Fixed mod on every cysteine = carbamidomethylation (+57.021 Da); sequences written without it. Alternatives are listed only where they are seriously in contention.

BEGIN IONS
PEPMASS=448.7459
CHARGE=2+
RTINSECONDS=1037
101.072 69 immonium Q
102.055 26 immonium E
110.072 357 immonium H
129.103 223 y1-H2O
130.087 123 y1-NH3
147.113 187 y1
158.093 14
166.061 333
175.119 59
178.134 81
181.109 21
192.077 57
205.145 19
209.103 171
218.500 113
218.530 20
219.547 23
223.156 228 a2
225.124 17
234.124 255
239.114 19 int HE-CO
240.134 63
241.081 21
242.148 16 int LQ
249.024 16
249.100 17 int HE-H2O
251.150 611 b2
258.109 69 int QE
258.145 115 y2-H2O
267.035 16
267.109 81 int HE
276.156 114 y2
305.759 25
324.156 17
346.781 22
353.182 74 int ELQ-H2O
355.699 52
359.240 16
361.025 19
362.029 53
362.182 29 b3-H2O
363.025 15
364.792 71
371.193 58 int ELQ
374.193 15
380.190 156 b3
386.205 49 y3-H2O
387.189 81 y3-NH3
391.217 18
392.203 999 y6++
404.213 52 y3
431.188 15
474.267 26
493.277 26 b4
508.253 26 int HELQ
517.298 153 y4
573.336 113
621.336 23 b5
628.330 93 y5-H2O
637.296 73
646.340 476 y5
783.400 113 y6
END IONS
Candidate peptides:
* LHELQEK (99%)
Error: +1.0 ppm | Share of listed intensity explained: 72% | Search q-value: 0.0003 | Residues whose order the peaks leave open: none

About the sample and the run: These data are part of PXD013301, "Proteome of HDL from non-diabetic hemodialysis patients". The specimen is from Homo sapiens. Conditions of this sample: material: HDL from plasma; clinical group: hemodialysis, non-diabetic. The proteins had been digested by trypsin. Spectra from Q Exactive.